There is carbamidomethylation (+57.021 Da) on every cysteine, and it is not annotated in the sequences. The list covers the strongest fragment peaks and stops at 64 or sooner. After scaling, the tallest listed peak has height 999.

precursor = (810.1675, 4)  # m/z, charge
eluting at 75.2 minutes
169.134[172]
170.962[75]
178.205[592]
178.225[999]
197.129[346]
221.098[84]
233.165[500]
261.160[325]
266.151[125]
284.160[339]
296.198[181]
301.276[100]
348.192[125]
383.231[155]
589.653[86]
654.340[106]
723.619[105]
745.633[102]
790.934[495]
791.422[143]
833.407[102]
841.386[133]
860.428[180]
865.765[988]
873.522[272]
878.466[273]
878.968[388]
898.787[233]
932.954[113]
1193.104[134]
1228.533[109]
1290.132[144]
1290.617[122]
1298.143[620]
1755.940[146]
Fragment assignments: y7 (873.522); y13++ (878.466); y19+++ (833.407); y20++ +P (1298.143); y20+++ (865.765); y21+++ +V (898.787); b2 +FL (261.160); b3 +S (348.192); a2 (233.165); int(SPV-H2O) (266.151); int(SPV) (284.160); int(PVV) (296.198); int(SPVV) (383.231); y13++ M+1 (878.968)
Hits: {"FLSPVVPNYDNVHPNYHK(gg)EPFLQQLK": "90%"}
Molecular formula: C151H221N39O41; Protein match: Eukaryotic translation initiation factor 3 subunit L (EIF3L, Q9Y262); Taxon: Homo sapiens; Residues the ladder does not order: F1-L2, P4-V5, N8-H13, P14-E19, P20-K26

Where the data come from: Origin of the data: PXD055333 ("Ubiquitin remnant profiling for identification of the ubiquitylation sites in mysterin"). The analysed material came from Homo sapiens. Conditions of this sample: strain: HEK293T; material: cells; genotype: mysterin RING finger mutant (H4014N) overexpression; extract: K-ε-GG ubiquitin remnant peptide enrichment. Protein digestion was performed with trypsin. The spectra come from Orbitrap Fusion Lumos, and fragmentation was by HCD.